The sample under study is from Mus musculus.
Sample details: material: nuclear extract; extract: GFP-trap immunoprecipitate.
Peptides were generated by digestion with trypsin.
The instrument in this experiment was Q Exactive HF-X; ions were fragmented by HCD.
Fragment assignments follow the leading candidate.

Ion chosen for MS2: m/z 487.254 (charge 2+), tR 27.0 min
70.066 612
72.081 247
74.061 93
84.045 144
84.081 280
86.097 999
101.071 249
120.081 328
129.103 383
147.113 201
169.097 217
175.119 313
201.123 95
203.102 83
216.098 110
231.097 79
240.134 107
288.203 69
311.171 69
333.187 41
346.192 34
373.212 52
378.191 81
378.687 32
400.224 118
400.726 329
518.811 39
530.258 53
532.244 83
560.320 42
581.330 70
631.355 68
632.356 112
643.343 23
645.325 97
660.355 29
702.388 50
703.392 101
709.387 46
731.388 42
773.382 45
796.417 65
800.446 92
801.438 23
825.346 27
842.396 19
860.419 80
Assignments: {"532.244": "y4+", "645.325": "y5+", "773.382": "y6+", "860.419": "y7+", "201.123": "b2+", "581.330": "y5-CH4SO+", "709.387": "y6-CH4SO+", "378.191": "y6-H2O++", "378.687": "y6-NH3++", "796.417": "y7-CH4SO+", "842.396": "y7-H2O+", "311.171": "b3-H2O+", "84.045": "immonium E-H2O", "86.097": "immonium L/I", "101.071": "immonium Q"}
Assignment: ISQLEM(+15.99)AR(+10.01)
Confidence: moderate